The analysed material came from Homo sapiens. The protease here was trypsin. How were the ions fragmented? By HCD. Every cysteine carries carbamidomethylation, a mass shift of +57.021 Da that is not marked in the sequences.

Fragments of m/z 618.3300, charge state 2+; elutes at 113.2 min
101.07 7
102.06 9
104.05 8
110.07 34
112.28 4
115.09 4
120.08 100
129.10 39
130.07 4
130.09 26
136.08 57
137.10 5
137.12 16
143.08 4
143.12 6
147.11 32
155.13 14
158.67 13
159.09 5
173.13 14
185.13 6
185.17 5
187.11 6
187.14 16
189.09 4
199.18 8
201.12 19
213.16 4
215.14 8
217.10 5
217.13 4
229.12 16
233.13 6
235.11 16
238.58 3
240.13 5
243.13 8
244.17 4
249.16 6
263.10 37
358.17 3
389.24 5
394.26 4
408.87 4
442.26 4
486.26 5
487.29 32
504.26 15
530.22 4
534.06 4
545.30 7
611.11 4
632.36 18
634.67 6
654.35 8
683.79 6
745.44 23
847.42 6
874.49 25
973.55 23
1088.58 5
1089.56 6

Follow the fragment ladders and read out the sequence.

The precursor appears at m/z 618.3300 with charge 2+; its neutral mass is 1234.645 Da.

The y-ion series, read from the C-terminus, with a start of 19.018 (water plus a proton):
y1 147.11: +128.09 = K
y3 389.24: +242.13 = maybe E + L/I, or K + N; order not shown
y4 504.26: +115.02 = D
y5 632.36: +128.10 = K
y6 745.44: +113.08 = L/I
y7 874.49: +129.05 = a gap consistent with E
y8 973.55: +99.06 = V
y9 1088.58: +115.03 = D
From the last y ion to the intact peptide (MH+): 147.07 = F

b ladder from the N-terminus, baseline proton = 1.007:
b2 263.10: +262.09 = maybe D + F, or M + M; order not shown
b? 847.42: +584.32 = an unresolved gap
b? 1089.56: +242.14 = maybe E + L/I, or K + N; order not shown
MH+ less water exceeds the last b ion by 128.08, corresponding to K

Sequence with mass gaps: FDV[129.05]LKD[242.14]K. L = Leu or Ile.

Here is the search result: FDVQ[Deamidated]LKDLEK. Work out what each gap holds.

- Q[Deamidated]: calculated 129.043, observed 129.05
- LE: calculated 242.127, observed 242.14
The peptide's calculated mass is 1234.645 Da.

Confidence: secure, 99%
Fragment matches: 102.06 (E immonium), 120.08 (F immonium), 129.10 (y1-H2O+), 130.09 (y1-NH3+), 147.11 (y1+), 201.12 (internal VQ[Deamidated]-CO), 215.14 (internal Q[Deamidated]L-CO), 229.12 (internal VQ[Deamidated]), 235.11 (a2+), 243.13 (internal Q[Deamidated]L), 263.10 (b2+), 389.24 (y3+), 486.26 (y4-H2O+), 487.29 (y8++), 504.26 (y4+), 632.36 (y5+), 745.44 (y6+), 847.42 (b7+), 874.49 (y7+), 973.55 (y8+), 1088.58 (y9+), 1089.56 (b9+)